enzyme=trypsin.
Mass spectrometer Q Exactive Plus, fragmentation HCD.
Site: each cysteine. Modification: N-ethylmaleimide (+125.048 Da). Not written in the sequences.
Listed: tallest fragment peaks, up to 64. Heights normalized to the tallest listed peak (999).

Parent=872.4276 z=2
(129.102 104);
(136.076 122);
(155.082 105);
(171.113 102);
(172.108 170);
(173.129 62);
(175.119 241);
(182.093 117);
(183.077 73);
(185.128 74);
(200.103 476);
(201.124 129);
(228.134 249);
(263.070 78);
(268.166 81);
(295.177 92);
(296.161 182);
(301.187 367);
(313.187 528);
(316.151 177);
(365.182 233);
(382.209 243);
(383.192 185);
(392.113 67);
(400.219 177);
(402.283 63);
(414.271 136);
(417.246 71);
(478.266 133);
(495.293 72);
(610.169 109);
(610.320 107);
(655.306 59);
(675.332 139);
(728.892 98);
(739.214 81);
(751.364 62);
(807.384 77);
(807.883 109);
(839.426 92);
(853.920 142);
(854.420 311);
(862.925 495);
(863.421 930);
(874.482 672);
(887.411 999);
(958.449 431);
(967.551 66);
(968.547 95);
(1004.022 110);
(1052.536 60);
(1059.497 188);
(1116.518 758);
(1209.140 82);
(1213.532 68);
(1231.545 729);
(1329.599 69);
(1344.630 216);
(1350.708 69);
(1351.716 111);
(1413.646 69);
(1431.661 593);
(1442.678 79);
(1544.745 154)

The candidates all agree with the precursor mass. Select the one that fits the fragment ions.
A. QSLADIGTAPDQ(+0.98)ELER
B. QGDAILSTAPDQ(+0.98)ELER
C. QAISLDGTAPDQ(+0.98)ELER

C, i.e. QAISLDGTAPDQ(+0.98)ELER.

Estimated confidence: 95%
Marked peaks: 175.119 -> y1, 417.246 -> y3, 675.332 -> y5, 887.411 -> y7, 958.449 -> y8, 1059.497 -> y9, 1116.518 -> y10, 1231.545 -> y11, 1344.630 -> y12, 1431.661 -> y13, 1544.745 -> y14, 200.103 -> b2, 313.187 -> b3, 400.219 -> b4, 1213.532 -> y11-H2O, 1413.646 -> y13-H2O, 182.093 -> b2-H2O, 183.077 -> b2-NH3, 295.177 -> b3-H2O, 296.161 -> b3-NH3, 382.209 -> b4-H2O, 383.192 -> b4-NH3, 495.293 -> b5-H2O, 610.320 -> b6-H2O, 839.426 -> b9-H2O, 172.108 -> a2, 863.421 -> prec-H2O(2+), 173.129 -> int. IS-CO, 185.128 -> int. AI, 201.124 -> int. IS, 316.151 -> int. SLD